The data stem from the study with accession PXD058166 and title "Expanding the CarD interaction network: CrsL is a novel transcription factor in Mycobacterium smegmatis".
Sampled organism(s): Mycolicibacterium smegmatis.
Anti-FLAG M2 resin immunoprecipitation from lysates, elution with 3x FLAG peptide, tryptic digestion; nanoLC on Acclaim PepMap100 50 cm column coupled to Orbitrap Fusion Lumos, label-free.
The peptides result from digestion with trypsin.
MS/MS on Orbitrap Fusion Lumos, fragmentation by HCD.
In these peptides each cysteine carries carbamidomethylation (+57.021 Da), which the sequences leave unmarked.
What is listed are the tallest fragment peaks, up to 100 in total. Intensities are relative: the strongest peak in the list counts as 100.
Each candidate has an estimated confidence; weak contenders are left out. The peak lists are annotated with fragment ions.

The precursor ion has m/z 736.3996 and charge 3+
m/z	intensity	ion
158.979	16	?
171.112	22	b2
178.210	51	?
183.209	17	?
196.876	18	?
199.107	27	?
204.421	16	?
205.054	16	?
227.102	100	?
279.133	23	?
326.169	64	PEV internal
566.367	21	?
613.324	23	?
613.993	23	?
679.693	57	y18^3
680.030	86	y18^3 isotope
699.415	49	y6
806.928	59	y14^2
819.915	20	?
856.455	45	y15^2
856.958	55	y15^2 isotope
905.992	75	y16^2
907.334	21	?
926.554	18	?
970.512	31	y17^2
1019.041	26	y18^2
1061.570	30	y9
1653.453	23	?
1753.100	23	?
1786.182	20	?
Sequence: VAPEVVAAVFYNFTPERVAK (strong)
Chemical formula: C104H159N25O28
Intensity explained: 56%
Protein match: SalK (MSMEG_3253, A0QXC6)
Species: Mycolicibacterium smegmatis
Precursor neutral mass: 2206.177 Da